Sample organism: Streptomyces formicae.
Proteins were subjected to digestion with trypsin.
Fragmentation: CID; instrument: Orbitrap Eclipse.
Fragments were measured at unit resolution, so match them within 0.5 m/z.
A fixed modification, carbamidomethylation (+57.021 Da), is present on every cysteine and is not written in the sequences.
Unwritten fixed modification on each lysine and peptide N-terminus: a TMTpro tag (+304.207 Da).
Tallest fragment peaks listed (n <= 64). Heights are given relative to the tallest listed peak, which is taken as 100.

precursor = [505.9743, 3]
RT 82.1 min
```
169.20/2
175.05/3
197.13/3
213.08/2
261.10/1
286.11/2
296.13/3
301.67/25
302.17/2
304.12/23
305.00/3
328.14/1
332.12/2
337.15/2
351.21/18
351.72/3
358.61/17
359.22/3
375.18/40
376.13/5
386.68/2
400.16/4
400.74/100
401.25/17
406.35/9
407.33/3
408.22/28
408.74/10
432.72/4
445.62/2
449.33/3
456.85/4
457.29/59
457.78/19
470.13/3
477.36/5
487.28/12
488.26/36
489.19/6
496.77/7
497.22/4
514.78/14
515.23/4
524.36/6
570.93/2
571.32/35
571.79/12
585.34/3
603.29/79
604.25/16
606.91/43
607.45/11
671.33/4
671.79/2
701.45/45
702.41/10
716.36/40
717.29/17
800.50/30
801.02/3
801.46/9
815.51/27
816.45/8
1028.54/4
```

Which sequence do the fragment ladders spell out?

Since the precursor at m/z 505.9743 has charge 3+, its neutral mass is 1514.901 Da.

Series: y; read from: C-terminus; start: water plus a proton (19.018):
y1 175.05: +156.03 = R
y2 304.12: +129.07 = E
y3 375.18: +71.06 = A
y4 488.26: +113.08 = L/I
y5 603.29: +115.03 = D
y6 716.36: +113.07 = L/I
y7 815.51: +99.15 = V
Whole peptide (MH+) minus the last y ion: 700.40 = a gap, left open

For the b series, read from the N-terminus and start from a proton (1.007):
b1 406.35: +405.34 = T with the terminal +304.21
b? 701.45: +295.10 = a gap, left open
b? 800.50: +99.05 = V
b? 1028.54: +228.04 = maybe D + L/I, or E + V, or M + P, or N + N; order not shown

These singly charged ions give only part of the sequence: T<295.10>VLDLAER. I and L are not distinguished.

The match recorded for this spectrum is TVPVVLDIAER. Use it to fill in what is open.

VPV accounts for the 295.10 gap (calc. 295.190).
Total: 1514.899 Da calculated, 1514.901 Da from the precursor.

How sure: confident
Fragment annotation:
400.74,b5++
603.29,y5+
457.29,b6++
701.45,b4+
606.91,b9++
716.36,y6+
375.18,y3+
488.26,y4+
571.32,b8++
800.50,b5+
408.22,y7++
815.51,y7+
304.12,y2+
351.21,b4++
717.29,y6+ iso1
358.61,y6++
604.25,y5+ iso1
514.78,b7++
487.28,b2-H2O+
702.41,b4+ iso1
406.35,b1+
816.45,y7+ iso1
489.19,y4+ iso1
477.36,a2+
376.13,y3+ iso1
1028.54,b7+
671.33,b10++
497.22,y9-H2O++
175.05,y1+
407.33,b1+ iso1
302.17,y5++